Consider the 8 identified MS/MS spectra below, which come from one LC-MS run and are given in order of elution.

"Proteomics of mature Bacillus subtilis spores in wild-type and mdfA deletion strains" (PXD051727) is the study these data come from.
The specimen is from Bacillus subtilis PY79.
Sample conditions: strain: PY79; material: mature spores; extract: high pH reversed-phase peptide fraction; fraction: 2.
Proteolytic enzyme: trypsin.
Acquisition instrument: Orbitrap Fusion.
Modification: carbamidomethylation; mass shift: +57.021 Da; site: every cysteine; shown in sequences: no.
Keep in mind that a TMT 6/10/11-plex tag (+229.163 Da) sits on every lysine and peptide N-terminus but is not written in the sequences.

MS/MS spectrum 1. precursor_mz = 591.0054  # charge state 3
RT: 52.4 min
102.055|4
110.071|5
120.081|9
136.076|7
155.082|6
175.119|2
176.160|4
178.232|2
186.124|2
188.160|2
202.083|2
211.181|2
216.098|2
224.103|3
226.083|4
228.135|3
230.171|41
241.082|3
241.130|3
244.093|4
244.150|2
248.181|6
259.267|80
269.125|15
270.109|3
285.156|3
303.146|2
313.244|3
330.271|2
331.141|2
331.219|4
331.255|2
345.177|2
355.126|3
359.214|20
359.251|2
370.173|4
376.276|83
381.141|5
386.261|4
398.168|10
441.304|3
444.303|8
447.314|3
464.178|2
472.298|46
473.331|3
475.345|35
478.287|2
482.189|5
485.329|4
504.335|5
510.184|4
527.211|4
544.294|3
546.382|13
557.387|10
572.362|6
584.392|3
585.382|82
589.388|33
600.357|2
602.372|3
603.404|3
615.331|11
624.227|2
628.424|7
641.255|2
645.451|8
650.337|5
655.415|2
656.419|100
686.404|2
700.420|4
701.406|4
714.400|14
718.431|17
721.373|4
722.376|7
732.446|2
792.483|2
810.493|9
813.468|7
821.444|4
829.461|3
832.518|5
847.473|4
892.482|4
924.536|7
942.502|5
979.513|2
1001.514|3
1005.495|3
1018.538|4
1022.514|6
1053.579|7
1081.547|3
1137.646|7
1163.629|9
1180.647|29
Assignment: ELLAPGNEENVK - 99%
Peak assignments:
- 102.055: imm E
- 155.082: int(PG)
- 216.098: int(NE-CO)
- 226.083: int(NE-H2O)
- 230.171: cleaved tag
- 244.093: int(NE)
- 269.125: int(PGN)
- 331.219: a(1)+
- 359.214: b(1)+
- 359.251: y(1)-NH3+
- 376.276: y(1)+
- 398.168: int(PGNE)
- 444.303: a(2)+
- 472.298: b(2)+
- 475.345: y(2)+
- 527.211: int(PGNEE)
- 557.387: a(3)+
- 572.362: y(3)-NH3+
- 585.382: b(3)+
- 589.388: y(3)+
- 628.424: a(4)+
- 641.255: int(PGNEEN)
- 656.419: b(4)+
- 700.420: y(4)-H2O+
- 701.406: y(4)-NH3+
- 718.431: y(4)+
- 792.483: b(6)-H2O+
- 810.493: b(6)+
- 829.461: y(5)-H2O+
- 847.473: y(5)+
- 924.536: b(7)+
- 1001.514: y(7)-NH3+
- 1018.538: y(7)+
- 1053.579: b(8)+

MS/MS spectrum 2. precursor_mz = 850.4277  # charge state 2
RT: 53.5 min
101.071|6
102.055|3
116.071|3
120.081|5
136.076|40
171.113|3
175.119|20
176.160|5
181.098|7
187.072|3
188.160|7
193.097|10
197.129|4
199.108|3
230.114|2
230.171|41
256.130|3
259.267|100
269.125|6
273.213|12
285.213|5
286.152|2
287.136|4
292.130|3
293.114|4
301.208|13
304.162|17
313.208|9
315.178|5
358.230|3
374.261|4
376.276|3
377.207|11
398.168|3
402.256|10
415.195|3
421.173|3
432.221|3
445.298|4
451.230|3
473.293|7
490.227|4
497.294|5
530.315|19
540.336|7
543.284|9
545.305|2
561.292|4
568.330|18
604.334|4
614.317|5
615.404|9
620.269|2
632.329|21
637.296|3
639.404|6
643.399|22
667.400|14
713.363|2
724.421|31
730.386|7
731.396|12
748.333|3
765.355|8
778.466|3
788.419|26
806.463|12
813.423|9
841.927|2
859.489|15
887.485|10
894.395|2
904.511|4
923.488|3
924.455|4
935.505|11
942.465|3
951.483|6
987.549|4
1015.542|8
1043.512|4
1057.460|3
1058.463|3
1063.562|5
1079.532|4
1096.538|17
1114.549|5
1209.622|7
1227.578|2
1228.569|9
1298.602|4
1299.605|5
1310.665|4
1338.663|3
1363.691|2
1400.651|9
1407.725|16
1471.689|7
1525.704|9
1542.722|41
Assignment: ATAGLYEQFGEER - 99%
Peak assignments:
- 101.071: imm Q
- 102.055: imm E
- 120.081: imm F
- 136.076: imm Y
- 175.119: y(1)+
- 230.114: int(TAG)
- 230.171: cleaved tag
- 273.213: a(1)+
- 286.152: y(2)-H2O+
- 287.136: y(2)-NH3+
- 301.208: b(1)+
- 304.162: y(2)+
- 374.261: a(2)+
- 402.256: b(2)+
- 415.195: y(3)-H2O+
- 421.173: int(YEQ)
- 445.298: a(3)+
- 473.293: b(3)+
- 490.227: y(4)+
- 530.315: b(4)+
- 615.404: a(5)+
- 620.269: y(5)-NH3+
- 637.296: y(5)+
- 643.399: b(5)+
- 748.333: y(6)-NH3+
- 765.355: y(6)+
- 778.466: a(6)+
- 806.463: b(6)+
- 894.395: y(7)+
- 935.505: b(7)+
- 1057.460: y(8)+
- 1058.463: y(8)+ 13C
- 1063.562: b(8)+
- 1298.602: y(11)+
- 1299.605: y(11)+ 13C

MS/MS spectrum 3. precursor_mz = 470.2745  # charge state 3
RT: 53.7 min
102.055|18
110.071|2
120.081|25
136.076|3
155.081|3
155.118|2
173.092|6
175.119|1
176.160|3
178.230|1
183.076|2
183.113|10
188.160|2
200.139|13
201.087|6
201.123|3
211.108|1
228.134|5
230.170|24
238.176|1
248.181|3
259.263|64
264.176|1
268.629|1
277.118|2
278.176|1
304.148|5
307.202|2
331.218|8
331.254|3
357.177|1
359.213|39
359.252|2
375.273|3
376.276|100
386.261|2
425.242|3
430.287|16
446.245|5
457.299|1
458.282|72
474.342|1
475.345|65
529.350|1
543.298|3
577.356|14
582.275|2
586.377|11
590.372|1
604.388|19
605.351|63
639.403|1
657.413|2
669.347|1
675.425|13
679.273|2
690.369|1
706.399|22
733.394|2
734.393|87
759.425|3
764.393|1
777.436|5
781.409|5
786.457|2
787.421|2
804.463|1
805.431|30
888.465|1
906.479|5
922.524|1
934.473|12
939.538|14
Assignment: EVFEAEVK - 99%
Peak assignments:
- 102.055: imm E
- 120.081: imm F
- 173.092: int(EA-CO)
- 183.076: int(EA-H2O)
- 201.087: int(EA)
- 230.170: cleaved tag
- 238.176: y(2)++
- 277.118: int(FE)
- 331.218: a(1)+
- 359.213: b(1)+
- 359.252: y(1)-NH3+
- 376.276: y(1)+
- 430.287: a(2)+
- 458.282: b(2)+
- 475.345: y(2)+
- 577.356: a(3)+
- 586.377: y(3)-H2O+
- 604.388: y(3)+
- 605.351: b(3)+
- 657.413: y(4)-H2O+
- 675.425: y(4)+
- 706.399: a(4)+
- 734.393: b(4)+
- 777.436: a(5)+
- 786.457: y(5)-H2O+
- 787.421: b(5)-H2O+
- 804.463: y(5)+
- 805.431: b(5)+
- 906.479: a(6)+
- 934.473: b(6)+

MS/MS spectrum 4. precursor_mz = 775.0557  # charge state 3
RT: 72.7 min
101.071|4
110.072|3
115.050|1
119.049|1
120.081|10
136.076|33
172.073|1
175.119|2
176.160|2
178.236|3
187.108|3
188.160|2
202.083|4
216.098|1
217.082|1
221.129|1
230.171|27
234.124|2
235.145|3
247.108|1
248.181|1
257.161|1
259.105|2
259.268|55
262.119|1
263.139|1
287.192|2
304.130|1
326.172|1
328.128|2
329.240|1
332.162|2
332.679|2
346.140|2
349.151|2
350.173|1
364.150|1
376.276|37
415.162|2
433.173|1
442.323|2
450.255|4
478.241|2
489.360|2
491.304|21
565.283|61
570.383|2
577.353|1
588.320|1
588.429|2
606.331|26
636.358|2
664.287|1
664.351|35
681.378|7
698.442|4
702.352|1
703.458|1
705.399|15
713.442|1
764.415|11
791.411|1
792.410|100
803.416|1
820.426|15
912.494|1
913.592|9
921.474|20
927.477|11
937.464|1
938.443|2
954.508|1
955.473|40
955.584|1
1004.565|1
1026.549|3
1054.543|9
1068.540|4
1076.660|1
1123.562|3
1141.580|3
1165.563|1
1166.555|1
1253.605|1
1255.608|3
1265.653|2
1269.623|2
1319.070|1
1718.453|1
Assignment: GYDVQYVSNFTDVDDK - 99%
Peak assignments:
- 101.071: imm Q
- 120.081: imm F
- 136.076: imm Y
- 187.108: int(VS)
- 202.083: int(SN)
- 217.082: int(TD)
- 230.171: cleaved tag
- 234.124: int(NF-CO)
- 235.145: int(YV-CO)
- 262.119: int(NF)
- 263.139: int(YV)
- 287.192: b(1)+
- 332.162: int(YVS-H2O)
- 346.140: int(FTD-H2O)
- 349.151: int(SNF)
- 350.173: int(YVS)
- 364.150: int(FTD)
- 376.276: y(1)+
- 450.255: b(2)+
- 491.304: y(2)+
- 565.283: b(3)+
- 588.320: y(3)-H2O+
- 606.331: y(3)+
- 636.358: a(4)+
- 664.351: b(4)+
- 705.399: y(4)+
- 764.415: a(5)+
- 792.410: b(5)+
- 820.426: y(5)+
- 921.474: y(6)+
- 927.477: a(6)+
- 937.464: y(14)++
- 938.443: b(6)-NH3+
- 955.473: b(6)+
- 1026.549: a(7)+
- 1054.543: b(7)+
- 1068.540: y(7)+
- 1123.562: b(8)-H2O+
- 1141.580: b(8)+
- 1165.563: y(8)-NH3+
- 1255.608: b(9)+
- 1269.623: y(9)+

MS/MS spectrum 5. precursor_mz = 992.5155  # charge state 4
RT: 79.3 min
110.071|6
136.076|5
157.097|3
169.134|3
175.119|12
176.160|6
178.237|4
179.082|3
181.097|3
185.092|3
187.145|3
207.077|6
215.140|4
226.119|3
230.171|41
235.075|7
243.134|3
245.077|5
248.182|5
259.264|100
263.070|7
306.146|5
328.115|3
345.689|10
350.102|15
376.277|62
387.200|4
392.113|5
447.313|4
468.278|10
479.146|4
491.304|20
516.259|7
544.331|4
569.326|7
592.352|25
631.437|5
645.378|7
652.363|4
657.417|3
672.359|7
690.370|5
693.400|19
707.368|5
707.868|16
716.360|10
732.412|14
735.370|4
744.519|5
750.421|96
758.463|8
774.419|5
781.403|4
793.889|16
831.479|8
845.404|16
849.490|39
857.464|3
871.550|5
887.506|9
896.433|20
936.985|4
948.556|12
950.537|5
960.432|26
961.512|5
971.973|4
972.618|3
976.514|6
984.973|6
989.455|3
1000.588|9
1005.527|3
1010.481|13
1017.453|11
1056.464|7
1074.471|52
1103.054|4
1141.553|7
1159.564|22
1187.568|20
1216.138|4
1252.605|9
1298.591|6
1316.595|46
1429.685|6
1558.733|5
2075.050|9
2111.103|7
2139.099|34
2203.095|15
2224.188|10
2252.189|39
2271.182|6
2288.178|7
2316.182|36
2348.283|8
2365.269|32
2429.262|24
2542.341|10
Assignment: THTM(+15.99)ENGGIELETGKELIISM(+15.99)DEVVGTTDK - 90%
Peak assignments:
- 110.071: imm H
- 230.171: cleaved tag
- 350.102: int(SM(+15.99)D)
- 376.277: y(1)+
- 392.113: int(M(+15.99)DE)
- 468.278: b(2)+
- 479.146: int(SM(+15.99)DE)
- 491.304: y(2)+
- 544.331: int(GKE)
- 569.326: b(3)+
- 592.352: y(3)+
- 645.378: int(ETGK)
- 652.363: b(4)-CH4SO+
- 657.417: int(GKEL)
- 693.400: y(4)+
- 716.360: b(4)+
- 732.412: y(5)-H2O+
- 750.421: y(5)+
- 781.403: b(5)-CH4SO+
- 831.479: y(6)-H2O+
- 845.404: b(5)+
- 849.490: y(6)+
- 948.556: y(7)+
- 1056.464: b(8)-NH3+
- 1298.591: b(10)-NH3+

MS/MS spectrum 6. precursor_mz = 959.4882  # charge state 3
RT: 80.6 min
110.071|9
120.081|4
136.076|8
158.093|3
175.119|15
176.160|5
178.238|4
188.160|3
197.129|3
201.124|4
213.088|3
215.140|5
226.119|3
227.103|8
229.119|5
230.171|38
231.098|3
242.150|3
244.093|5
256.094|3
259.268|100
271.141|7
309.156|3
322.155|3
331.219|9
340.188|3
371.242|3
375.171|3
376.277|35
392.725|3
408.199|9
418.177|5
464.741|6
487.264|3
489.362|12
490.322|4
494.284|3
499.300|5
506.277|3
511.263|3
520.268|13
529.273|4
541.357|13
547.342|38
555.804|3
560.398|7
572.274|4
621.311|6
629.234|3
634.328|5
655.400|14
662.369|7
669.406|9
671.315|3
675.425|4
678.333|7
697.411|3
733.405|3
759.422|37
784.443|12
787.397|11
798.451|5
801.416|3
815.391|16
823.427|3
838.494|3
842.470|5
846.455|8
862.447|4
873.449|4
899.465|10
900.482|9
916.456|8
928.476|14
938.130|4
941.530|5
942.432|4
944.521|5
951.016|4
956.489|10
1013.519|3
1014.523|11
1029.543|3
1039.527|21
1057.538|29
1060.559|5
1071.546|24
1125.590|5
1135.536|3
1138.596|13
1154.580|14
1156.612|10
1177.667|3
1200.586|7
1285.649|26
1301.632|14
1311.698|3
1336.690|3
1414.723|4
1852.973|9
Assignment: TPINEDGTVEIITEGSEEGLQIM(+15.99)R - 99%
Peak assignments:
- 158.093: y(1)-NH3+
- 175.119: y(1)+
- 230.171: cleaved tag
- 322.155: y(2)+
- 331.219: b(1)+
- 371.242: y(3)-CH4SO+
- 499.300: y(4)-CH4SO+
- 541.357: b(3)+
- 655.400: b(4)+
- 669.406: y(6)-CH4SO+
- 733.405: y(6)+
- 784.443: b(5)+
- 787.397: y(14)-H2O++
- 798.451: y(7)-CH4SO+
- 862.447: y(7)+
- 899.465: b(6)+
- 956.489: b(7)+
- 1014.523: y(9)-CH4SO+
- 1029.543: a(8)+
- 1039.527: b(8)-H2O+
- 1057.538: b(8)+
- 1071.546: y(10)-CH4SO+
- 1135.536: y(10)+
- 1138.596: b(9)-H2O+
- 1156.612: b(9)+
- 1200.586: y(11)-CH4SO+
- 1285.649: b(10)+
- 1301.632: y(12)-CH4SO+
- 1414.723: y(13)-CH4SO+

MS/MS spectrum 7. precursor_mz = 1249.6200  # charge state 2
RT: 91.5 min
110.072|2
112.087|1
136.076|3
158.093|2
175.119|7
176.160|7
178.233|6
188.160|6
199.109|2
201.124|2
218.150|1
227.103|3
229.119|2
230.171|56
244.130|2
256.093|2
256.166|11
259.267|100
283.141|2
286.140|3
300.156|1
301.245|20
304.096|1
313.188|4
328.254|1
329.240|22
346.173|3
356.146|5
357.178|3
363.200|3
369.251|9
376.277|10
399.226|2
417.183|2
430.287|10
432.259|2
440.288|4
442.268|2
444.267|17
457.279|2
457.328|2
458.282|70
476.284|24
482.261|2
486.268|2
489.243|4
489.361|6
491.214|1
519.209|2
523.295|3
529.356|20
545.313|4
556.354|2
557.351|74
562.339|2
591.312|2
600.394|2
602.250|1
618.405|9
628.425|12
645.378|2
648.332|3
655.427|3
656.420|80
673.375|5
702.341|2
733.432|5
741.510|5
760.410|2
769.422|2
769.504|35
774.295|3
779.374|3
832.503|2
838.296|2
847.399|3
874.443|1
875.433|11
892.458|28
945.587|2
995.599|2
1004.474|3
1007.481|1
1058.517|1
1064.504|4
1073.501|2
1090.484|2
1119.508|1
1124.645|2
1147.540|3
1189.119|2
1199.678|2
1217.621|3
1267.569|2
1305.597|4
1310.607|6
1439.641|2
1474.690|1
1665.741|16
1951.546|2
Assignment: VEVVIPEEYM(+15.99)GDIMGDITSR - 99%
Peak assignments:
- 112.087: imm R-NH3
- 136.076: imm Y
- 158.093: y(1)-NH3+
- 175.119: y(1)+
- 199.109: int(PE-CO)
- 201.124: int(EV-CO)
- 227.103: int(PE)
- 229.119: int(EV)
- 230.171: cleaved tag
- 286.140: int(GDI)
- 301.245: a(1)+
- 304.096: int(MGD)
- 329.240: b(1)+
- 346.173: y(3)-NH3+
- 356.146: int(PEE)
- 363.200: y(3)+
- 417.183: int(GDIM)
- 430.287: a(2)+
- 458.282: b(2)+
- 476.284: y(4)+
- 519.209: int(PEEY)
- 529.356: a(3)+
- 557.351: b(3)+
- 591.312: y(5)+
- 628.425: a(4)+
- 648.332: y(6)+
- 656.420: b(4)+
- 741.510: a(5)+
- 769.504: b(5)+
- 779.374: y(7)+
- 874.443: y(8)-H2O+
- 875.433: y(8)-NH3+
- 892.458: y(8)+
- 995.599: b(7)+
- 1007.481: y(9)+
- 1064.504: y(10)+
- 1124.645: b(8)+
- 1147.540: y(11)-CH4SO+
- 1217.621: prec-CH4SO++
- 1310.607: y(12)-CH4SO+
- 1439.641: y(13)-CH4SO+
- 1665.741: y(15)-CH4SO+

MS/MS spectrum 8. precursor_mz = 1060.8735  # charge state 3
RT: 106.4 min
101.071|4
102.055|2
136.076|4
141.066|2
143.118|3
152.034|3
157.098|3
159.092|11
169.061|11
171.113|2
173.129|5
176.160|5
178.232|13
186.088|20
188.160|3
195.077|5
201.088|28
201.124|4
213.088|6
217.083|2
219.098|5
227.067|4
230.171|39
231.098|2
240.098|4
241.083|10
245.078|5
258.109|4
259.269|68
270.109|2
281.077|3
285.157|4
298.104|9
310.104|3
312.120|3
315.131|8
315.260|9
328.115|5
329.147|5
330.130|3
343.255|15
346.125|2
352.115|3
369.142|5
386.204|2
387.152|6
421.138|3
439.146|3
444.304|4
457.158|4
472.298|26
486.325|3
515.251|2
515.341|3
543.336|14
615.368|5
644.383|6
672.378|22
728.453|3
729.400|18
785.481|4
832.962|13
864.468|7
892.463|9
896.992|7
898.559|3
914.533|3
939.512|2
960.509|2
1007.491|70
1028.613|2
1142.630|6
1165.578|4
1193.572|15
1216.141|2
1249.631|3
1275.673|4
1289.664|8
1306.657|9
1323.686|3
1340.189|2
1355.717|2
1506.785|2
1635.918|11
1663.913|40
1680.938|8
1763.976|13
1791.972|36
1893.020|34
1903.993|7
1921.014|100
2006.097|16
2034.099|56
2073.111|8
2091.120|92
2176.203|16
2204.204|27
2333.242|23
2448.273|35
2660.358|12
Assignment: LEAEGYDWIKQELGIEDETVGQEA - 99%
Peak assignments:
- 101.071: imm Q
- 102.055: imm E
- 136.076: imm Y
- 143.118: int(LG-CO)
- 157.098: int(VG)
- 159.092: imm W
- 171.113: int(LG)
- 173.129: int(TV-CO)
- 186.088: int(GQ)
- 201.088: y(2)-H2O+
- 201.124: int(TV)
- 213.088: int(ET-H2O)
- 217.083: int(ED-CO)
- 219.098: y(2)+
- 227.067: int(ED-H2O)
- 230.171: cleaved tag
- 231.098: int(ET)
- 240.098: int(QE-H2O)
- 245.078: int(ED)
- 258.109: int(QE)
- 285.157: int(VGQ)
- 315.131: int(GQE)
- 315.260: a(1)+
- 328.115: int(DET-H2O)
- 329.147: y(3)-H2O+
- 330.130: y(3)-NH3+
- 343.255: b(1)+
- 346.125: int(DET)
- 386.204: int(TVGQ)
- 387.152: y(4)-NH3+
- 444.304: a(2)+
- 472.298: b(2)+
- 486.325: int(KQ)
- 515.341: a(3)+
- 543.336: b(3)+
- 615.368: int(KQE)
- 644.383: a(4)+
- 672.378: b(4)+
- 728.453: int(IKQE)
- 729.400: b(5)+
- 864.468: a(6)+
- 892.463: b(6)+
- 1007.491: b(7)+
- 1165.578: a(8)+
- 1193.572: b(8)+
- 1306.657: b(9)+
- 1635.918: a(10)+
- 1663.913: b(10)+
- 1763.976: a(11)+
- 1791.972: b(11)+
- 1893.020: a(12)+
- 1903.993: b(12)-NH3+
- 1921.014: b(12)+
- 2006.097: a(13)+
- 2034.099: b(13)+
- 2073.111: b(14)-H2O+
- 2091.120: b(14)+
- 2176.203: a(15)+
- 2204.204: b(15)+
- 2333.242: b(16)+
- 2448.273: b(17)+
- 2660.358: b(19)-H2O+